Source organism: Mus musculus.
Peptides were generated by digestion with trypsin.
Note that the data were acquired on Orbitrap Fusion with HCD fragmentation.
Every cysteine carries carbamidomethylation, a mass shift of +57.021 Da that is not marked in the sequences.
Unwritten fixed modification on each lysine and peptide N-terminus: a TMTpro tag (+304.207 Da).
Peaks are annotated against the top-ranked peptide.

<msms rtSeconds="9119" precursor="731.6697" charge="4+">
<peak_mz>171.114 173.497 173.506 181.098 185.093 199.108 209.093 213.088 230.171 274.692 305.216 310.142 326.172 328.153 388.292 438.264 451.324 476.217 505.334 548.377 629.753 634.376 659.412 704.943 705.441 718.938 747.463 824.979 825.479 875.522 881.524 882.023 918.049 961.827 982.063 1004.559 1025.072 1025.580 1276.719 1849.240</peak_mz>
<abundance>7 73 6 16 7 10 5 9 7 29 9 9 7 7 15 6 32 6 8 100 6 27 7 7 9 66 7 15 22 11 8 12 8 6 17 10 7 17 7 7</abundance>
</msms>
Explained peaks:
y1	451.324
y2	548.377
y2(2+)	274.692
y5(2+)	438.264
b2	505.334
b3	634.376
b4	747.463
b5	875.522
b6	1004.559
b7(2+)	718.938
b9(2+)	824.979
b10(2+)	881.524
b13(2+)	1025.072
y3-H2O	659.412
internal PT-CO	171.114
internal PT-H2O	181.098
internal SP	185.093
internal PT	199.108
internal PD	213.088
internal PTE-H2O	310.142
internal PDL	326.172
internal PTE	328.153
intact tag	305.216
b9(2+) isotope	825.479
b10(2+) isotope	882.023
b13(2+) isotope	1025.580
Putative IDs:
* TVELQEKPDLAESPTEPK, 99%
Formula: C111[13C]21H218N24[15N]6O42
Matched intensity: 72%
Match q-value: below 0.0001
From protein: Ribosomal RNA-processing protein 7 homolog A (Rrp7a, Q9D1C9)
Protein positions: 87-104